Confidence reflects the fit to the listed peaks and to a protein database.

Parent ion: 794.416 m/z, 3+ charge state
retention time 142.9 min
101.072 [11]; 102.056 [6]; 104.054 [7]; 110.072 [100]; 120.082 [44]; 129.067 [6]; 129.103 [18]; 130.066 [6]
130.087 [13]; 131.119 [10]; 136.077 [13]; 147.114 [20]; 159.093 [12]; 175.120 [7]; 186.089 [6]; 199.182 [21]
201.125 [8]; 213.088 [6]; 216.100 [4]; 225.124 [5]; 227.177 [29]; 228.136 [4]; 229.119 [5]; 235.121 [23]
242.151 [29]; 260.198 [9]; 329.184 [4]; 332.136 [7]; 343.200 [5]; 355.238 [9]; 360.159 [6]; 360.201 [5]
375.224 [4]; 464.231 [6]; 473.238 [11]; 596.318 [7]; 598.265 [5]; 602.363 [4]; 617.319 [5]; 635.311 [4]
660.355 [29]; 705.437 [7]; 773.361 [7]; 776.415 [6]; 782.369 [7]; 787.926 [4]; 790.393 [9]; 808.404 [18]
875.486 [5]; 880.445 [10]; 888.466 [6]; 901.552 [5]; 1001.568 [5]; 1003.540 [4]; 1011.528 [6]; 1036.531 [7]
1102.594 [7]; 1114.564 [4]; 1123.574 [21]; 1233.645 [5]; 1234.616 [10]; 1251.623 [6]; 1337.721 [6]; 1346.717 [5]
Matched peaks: 147.11 y1+, 260.20 y2+, 705.44 y6+, 1337.72 y11+, 235.12 b2+, 598.27 b5+, 808.40 b7+, 473.24 b8++, 782.37 b13++, 129.10 y1-H2O+, 130.09 y1-NH3+, 660.36 y11-H2O++, 332.14 b3-H2O+, 790.39 b7-H2O+, 464.23 b8-H2O++, 635.31 b11-H2O++, 773.36 b13-H2O++, 186.09 GQ internal, 199.18 LL-CO internal, 213.09 PD internal, 227.18 LL internal, 360.16 PDF internal, 101.07 imm. Q, 102.06 imm. E, 110.07 imm. H, 120.08 imm. F
Leading candidate: HPDFTPIHVNEFEIGQFLLK [good]
Molecular formula: C113H165N27O30
Calculated mass: 2380.2216 Da
Share of listed intensity explained: 61%
Cleavages seen: 9 of 19
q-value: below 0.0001
Protein: Small ribosomal subunit protein mS29 (CAALFM_C602370CA, A0A1D8PPW1)
Residues: 325-344
Protein's organism: Candida albicans
Measured neutral mass: 2380.226 Da

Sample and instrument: The sample was obtained from Candida albicans. Isolated mitochondria; filter-aided sample preparation with trypsin digestion on 30 kDa spin filters; LC-MS/MS on an LTQ Orbitrap Elite. The sample: material: isolated mitochondria; extract: FASP trypsin digest. Digestion protease: trypsin. Tandem mass spectra were obtained on LTQ Orbitrap Elite by means of HCD fragmentation.